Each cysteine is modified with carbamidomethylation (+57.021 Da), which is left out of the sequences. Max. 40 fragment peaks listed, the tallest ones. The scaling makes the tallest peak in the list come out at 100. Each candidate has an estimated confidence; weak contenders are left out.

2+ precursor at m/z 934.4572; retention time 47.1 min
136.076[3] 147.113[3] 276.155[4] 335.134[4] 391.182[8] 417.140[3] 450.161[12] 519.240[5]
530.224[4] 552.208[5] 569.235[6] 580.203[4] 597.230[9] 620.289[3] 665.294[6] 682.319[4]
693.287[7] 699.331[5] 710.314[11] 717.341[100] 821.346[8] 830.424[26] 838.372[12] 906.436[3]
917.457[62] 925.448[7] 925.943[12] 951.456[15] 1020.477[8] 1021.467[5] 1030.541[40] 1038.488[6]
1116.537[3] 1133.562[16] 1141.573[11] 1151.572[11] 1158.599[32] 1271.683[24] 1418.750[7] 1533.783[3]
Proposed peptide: YGNDFLQLSLPTQDEK - 99%
Molecular formula: C83H126N20O29
Calculated mass: 1866.9000 Da
Precursor error: -0.1 ppm
Intensity explained: 95%
Precursor neutral mass: 1866.900 Da
Stretches of unproven order: Y1-N3
Peak identities: y1 147.113, y2 276.155, y3 391.182, y4 519.240, y5 620.289, y6 717.341, y7 830.424, y8 917.457, y9 1030.541, y10 1158.599, y11 1271.683, y12 1418.750, y13 1533.783, b3 335.134, b4 450.161, b5 597.230, b6 710.314, b7 838.372, b8 951.456, b9 1038.488, b10 1151.572, y6-H2O 699.331, y10-NH3 1141.573, b5-NH3 580.203, b6-NH3 693.287, b7-NH3 821.346, b9-H2O 1020.477, b9-NH3 1021.467, b10-H2O 1133.562, a5 569.235, a6 682.319, precursor-H2O++ 925.448, precursor-NH3++ 925.943, Y immonium 136.076

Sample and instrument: Recorded for this sample: run type: standard. Fragmentation technique: HCD. Material: synthetic peptides.